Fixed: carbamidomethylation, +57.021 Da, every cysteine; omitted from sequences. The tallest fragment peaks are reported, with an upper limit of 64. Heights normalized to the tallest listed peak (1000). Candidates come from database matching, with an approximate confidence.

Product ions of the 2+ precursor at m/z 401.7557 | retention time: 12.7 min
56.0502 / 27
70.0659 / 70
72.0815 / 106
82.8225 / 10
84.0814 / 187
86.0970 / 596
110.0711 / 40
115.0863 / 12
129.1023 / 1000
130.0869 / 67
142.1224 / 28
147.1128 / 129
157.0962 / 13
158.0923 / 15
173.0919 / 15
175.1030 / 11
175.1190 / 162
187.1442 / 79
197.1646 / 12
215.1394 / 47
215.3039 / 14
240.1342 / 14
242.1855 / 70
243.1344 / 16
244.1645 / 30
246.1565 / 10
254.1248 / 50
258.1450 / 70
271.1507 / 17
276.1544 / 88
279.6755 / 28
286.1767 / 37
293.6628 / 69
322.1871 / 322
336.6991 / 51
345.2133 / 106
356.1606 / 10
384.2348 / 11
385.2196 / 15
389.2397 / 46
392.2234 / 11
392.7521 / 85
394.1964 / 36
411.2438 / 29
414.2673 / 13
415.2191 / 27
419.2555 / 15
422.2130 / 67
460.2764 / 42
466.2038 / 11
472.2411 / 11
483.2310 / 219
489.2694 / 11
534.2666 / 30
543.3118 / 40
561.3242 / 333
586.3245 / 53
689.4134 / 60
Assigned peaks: 147.1128 [y1 +K] | 276.1544 [y2 +E] | 389.2397 [y3 +I] | 460.2764 [y4 +A] | 561.3242 [y5 +T] | 689.4134 [y6 +K] | 345.2133 [y6(2+)] | 242.1855 [b2 +IK] | 414.2673 [b4 +TA] | 129.1023 [y1-H2O] | 130.0869 [y1-NH3] | 258.1450 [y2-H2O] | 543.3118 [y5-H2O] | 336.6991 [y6-NH3(2+)] | 392.7521 [precursor-H2O(2+)] | 286.1767 [internal-TAI] | 415.2191 [internal-TAIE] | 84.0814 [imm(K-NH3)] | 86.0970 [imm(L/I)]
First choice: IKTAIEK, firm
Modifications: none; Mass error: +1.0 ppm; Bond coverage: 6 of 6

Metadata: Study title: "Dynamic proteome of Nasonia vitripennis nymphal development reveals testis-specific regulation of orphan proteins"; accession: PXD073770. The sample was obtained from Nasonia vitripennis. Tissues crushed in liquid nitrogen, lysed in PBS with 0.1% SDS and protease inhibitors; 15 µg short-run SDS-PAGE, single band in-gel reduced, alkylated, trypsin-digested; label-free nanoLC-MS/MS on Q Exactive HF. Enzymatic digestion was performed using trypsin. MS/MS acquired on Q Exactive HF.